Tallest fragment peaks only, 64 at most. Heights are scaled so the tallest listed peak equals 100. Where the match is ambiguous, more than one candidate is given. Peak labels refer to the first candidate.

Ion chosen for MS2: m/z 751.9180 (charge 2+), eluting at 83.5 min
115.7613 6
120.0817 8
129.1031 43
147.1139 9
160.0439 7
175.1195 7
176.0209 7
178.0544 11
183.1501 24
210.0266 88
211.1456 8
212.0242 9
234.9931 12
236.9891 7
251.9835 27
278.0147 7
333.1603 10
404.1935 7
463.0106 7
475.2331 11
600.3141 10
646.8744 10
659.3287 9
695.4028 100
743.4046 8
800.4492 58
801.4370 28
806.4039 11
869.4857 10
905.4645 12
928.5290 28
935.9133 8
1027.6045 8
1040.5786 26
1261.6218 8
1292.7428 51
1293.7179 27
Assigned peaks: 147.1139: y(1); 659.3287: y(7); 806.4039: y(8); 905.4645: y(9); 1261.6218: y(12); 743.4046: precursor-NH3²⁺; 120.0817: F immonium
Call: KIDQLVFPSADAAK
Match probability: 90%
Mods: none; Formula: C68H111N17O21; Monoisotopic mass: 1501.8140 Da; Intensity explained: 9%; Bond coverage: 5 of 13

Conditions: Proteins were proteolysed with trypsin. These spectra were measured on Q Exactive.